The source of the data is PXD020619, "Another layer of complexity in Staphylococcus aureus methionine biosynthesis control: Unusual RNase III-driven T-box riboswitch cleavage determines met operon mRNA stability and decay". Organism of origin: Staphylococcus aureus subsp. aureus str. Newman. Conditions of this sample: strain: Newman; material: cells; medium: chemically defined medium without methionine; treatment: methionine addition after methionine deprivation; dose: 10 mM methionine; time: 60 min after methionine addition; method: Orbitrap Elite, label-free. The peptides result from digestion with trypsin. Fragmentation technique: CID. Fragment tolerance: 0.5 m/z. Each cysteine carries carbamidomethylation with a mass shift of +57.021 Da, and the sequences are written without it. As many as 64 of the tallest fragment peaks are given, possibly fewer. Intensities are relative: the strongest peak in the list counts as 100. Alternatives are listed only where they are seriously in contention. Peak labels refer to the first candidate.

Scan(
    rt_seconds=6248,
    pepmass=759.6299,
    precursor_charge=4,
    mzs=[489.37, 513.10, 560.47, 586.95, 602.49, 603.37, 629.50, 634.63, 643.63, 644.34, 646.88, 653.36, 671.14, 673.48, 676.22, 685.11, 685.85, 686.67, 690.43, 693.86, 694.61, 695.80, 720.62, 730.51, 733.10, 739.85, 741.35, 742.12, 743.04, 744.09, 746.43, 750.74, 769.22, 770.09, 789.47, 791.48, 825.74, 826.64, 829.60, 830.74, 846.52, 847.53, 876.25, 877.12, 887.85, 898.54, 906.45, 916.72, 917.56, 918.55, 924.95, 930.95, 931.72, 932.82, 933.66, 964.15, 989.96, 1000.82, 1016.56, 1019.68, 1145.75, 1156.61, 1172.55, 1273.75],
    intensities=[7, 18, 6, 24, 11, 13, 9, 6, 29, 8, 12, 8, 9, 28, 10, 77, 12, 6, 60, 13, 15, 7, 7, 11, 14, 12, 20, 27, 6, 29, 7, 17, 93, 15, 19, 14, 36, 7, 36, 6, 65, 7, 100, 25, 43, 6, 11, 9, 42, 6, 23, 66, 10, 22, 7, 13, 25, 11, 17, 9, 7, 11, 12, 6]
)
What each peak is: y7 = 791.48, y8 = 906.45, y9 = 1019.68, y10 = 1156.61, y13++ = 720.62, y14++ = 769.22, y14+++ = 513.10, y15++ = 825.74, y16++ = 876.25, y17++ = 932.82, y18++ = 989.96, y24+++ = 887.85, y25+++ = 930.95, b10 = 1172.55, b10++ = 586.95, b11++ = 643.63, b12++ = 693.86, b13++ = 750.74, b13-H2O++ = 741.35
Putative peptide: M(ox)VEGLM(ox)HDLNITIPVAIHLDHGSSFEK, 0.99
Chemical formula: C133H211N35O42S2
Precursor mass error: +0.4 ppm
Matched intensity: 43%
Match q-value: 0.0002
Taxon: Staphylococcus aureus
Neutral mass: 3034.490 Da
Order not fixed by the main ion series: M1-V2, G4-L9, V15-I17, H21-K27